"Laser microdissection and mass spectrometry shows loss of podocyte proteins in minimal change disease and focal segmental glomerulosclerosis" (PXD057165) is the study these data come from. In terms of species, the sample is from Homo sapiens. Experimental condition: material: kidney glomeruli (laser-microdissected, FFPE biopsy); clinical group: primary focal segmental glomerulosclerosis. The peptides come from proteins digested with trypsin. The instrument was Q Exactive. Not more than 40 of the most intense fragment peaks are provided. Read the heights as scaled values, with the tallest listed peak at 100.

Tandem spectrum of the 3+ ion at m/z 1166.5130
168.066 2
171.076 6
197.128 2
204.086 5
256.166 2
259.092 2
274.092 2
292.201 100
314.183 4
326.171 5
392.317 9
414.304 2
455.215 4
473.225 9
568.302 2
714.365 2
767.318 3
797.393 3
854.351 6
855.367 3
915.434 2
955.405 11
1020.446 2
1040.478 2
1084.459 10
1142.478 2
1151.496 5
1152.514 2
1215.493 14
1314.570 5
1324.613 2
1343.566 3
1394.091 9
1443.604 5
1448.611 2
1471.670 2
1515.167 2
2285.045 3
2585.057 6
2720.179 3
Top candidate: LTEELQTVENGYHDNPTLEVMETSSEM(ox)QEK
Chance of being right: 90%
Elemental formula: C145H229N37O59S2; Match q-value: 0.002; Taxon: Homo sapiens; Stretches of unproven order: L1-E4, L5-Q6, T7-G11, Y12-L18, S25-K30
Identified fragments: 767.32 (y6); 854.35 (y7); 955.41 (y8); 1084.46 (y9); 1215.49 (y10); 1314.57 (y11); 1443.60 (y12); 1142.48 (y19++); 473.23 (b4); 714.37 (b6); 1020.45 (y9-CH4SO); 1151.50 (y10-CH4SO); 197.13 (b2-H2O); 326.17 (b3-H2O); 455.22 (b4-H2O); 568.30 (b5-H2O); 797.39 (b7-H2O)